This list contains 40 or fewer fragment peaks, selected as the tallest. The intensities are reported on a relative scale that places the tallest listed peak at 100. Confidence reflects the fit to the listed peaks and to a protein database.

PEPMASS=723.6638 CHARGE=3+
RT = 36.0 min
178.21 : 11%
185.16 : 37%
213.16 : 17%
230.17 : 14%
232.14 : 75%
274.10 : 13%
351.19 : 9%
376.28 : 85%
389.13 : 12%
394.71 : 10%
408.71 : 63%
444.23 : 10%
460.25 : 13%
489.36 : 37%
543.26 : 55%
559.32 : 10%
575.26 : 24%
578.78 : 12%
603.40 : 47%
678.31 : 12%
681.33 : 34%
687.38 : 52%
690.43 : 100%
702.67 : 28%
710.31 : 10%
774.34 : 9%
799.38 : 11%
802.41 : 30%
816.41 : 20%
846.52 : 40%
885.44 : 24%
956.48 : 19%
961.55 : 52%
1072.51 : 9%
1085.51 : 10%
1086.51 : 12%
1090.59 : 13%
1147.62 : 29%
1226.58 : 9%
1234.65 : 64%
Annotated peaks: 232.14 = y2 +GR | 460.25 = y4 +LD | 559.32 = y5 +V | 687.38 = y7 +GA | 802.41 = y8 +D | 351.19 = b4++ | 816.41 = b5 +D | 408.71 = b5++ | 444.23 = b6++ +A | 575.26 = b8++ +M[+15.9949]D | 885.44 = y9-CH4SO | 956.48 = y10-CH4SO | 799.38 = b5-NH3 | 1085.51 = b8-CH4SO | 230.17 = tag ion | 1086.51 = b8-CH4SO M+1
Peptide call: [+229.1629]-RDAEDAM[+15.9949]DAM[+15.9949]DGAVLDGR (secure)
Theoretical neutral mass: 2167.9677 Da; Precursor error: +0.9 ppm; Bonds covered: 9 of 17; Protein: Serine/arginine-rich splicing factor 2 (Srsf2, Q62093); Protein positions: 66-83; Residues the ladder does not order: R1-E4, M7-D8, A9-M10, G12-A13, L15-D16, G17-R18

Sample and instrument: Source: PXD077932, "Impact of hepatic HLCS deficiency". Taxon: Mus musculus. Recorded for this sample: run type: fraction series; material: liver; genotype: Hlcs floxed; time: 24 h fasted; tmt mix: eGFP-injected control and iCre-injected Hlcs liver knockout; fraction: 23. Enzyme: trypsin. The instrument in this experiment was Orbitrap Fusion Lumos; ions were fragmented by HCD.